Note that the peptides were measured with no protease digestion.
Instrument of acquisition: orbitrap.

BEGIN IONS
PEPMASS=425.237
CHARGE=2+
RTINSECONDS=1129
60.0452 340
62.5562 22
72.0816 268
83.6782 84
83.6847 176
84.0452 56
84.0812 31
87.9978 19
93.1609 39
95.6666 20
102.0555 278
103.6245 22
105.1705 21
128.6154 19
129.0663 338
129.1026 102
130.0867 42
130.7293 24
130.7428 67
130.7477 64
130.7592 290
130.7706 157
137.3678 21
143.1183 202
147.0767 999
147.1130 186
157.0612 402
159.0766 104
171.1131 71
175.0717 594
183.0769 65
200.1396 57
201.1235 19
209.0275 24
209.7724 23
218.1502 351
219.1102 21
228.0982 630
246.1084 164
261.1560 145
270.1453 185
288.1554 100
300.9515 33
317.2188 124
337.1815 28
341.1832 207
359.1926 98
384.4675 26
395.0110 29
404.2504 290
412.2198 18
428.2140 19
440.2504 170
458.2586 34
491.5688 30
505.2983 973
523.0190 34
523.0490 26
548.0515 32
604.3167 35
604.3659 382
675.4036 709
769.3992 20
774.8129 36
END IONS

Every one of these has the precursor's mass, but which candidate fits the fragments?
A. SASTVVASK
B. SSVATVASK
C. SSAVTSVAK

C (SSAVTSVAK).

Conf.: 0.99
Peak annotations:
| m/z | ion |
|---|---|
| 60.0452 | a1 |
| 72.0816 | immonium V |
| 84.0812 | immonium K-NH3 |
| 129.1026 | y1-H2O |
| 130.0867 | y1-NH3 |
| 143.1183 | internal-AV-CO |
| 147.0767 | a2 |
| 147.1130 | y1 |
| 157.0612 | b2-H2O |
| 159.0766 | internal-SA |
| 171.1131 | internal-AV |
| 175.0717 | b2 |
| 200.1396 | y2-H2O |
| 201.1235 | y2-NH3 |
| 218.1502 | y2 |
| 228.0982 | b3-H2O |
| 246.1084 | b3 |
| 270.1453 | internal-VTS-H2O |
| 288.1554 | internal-VTS |
| 317.2188 | y3 |
| 359.1926 | internal-SAVT |
| 404.2504 | y4 |
| 428.2140 | b5-H2O |
| 505.2983 | y5 |
| 604.3659 | y6 |
| 675.4036 | y7 |